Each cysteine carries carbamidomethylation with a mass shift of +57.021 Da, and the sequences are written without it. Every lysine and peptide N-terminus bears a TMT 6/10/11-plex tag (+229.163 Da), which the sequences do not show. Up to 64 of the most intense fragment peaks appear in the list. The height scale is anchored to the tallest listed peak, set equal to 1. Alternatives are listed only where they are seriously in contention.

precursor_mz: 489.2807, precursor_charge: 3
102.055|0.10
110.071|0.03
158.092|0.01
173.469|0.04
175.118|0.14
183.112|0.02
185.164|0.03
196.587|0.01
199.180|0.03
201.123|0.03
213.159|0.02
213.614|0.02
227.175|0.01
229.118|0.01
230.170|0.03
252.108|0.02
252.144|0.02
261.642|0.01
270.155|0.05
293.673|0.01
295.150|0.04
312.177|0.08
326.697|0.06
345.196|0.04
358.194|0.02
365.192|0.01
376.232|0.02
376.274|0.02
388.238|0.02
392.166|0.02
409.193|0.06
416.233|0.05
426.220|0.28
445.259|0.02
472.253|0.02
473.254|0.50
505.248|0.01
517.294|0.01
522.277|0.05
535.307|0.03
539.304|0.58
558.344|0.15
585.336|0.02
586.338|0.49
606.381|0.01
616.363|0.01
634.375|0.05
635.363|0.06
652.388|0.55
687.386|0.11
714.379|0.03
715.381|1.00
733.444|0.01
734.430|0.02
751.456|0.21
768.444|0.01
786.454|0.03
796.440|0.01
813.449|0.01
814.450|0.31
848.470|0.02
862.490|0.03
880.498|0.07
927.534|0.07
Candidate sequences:
- DAGLEVLLNHR (firm)
Modifications: only the fixed ones; Formula: C61[13C]4H109N18[15N]O19; Precursor mass error: -3.3 ppm; Intensity explained: 94%; Backbone bonds with an ion: 10 of 10; Organism: Chaetomium thermophilum; Measured neutral mass: 1464.820 Da; Residues whose order the peaks leave open: none
Fragment annotation:
102.055	imm. E
110.071	imm. H
158.092	y1-17
175.118	y1
185.164	internal VL-28
199.180	internal LL-28
201.123	internal EV-28
213.159	internal VL
213.614	y3(2+)
227.175	internal LL
229.118	internal EV
230.170	tag ion
252.108	internal NH
261.642	y4-17(2+)
270.155	y4(2+)
295.150	y2-17
312.177	y2
326.697	y5(2+)
345.196	b1
365.192	internal LNH
376.232	y6(2+)
388.238	a2
409.193	y3-17
416.233	b2
426.220	y3
445.259	a3
473.254	b3
517.294	y9-17(2+)
522.277	y4-17
539.304	y4
558.344	a4
586.338	b4
635.363	y5-17
652.388	y5
687.386	a5
715.381	b5
734.430	y6-17
751.456	y6
786.454	a6
796.440	b6-18
814.450	b6
862.490	y7-18
880.498	y7
927.534	b7

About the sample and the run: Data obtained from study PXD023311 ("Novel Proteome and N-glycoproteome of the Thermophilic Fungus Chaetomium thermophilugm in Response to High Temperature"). The analysed material came from Thermochaetoides thermophila. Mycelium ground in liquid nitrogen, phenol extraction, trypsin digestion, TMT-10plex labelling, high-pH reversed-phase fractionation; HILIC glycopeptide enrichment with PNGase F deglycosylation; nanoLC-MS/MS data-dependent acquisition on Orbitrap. The sample: strain: CGMCC 3.17990; material: mycelium; medium: CCM medium; time: 3 days growth; temperature: 30, 50 and 55 °C mixed in one TMT set; fraction: 3. The proteins were cleaved with trypsin. The spectra come from Q Exactive Plus, and fragmentation was by HCD.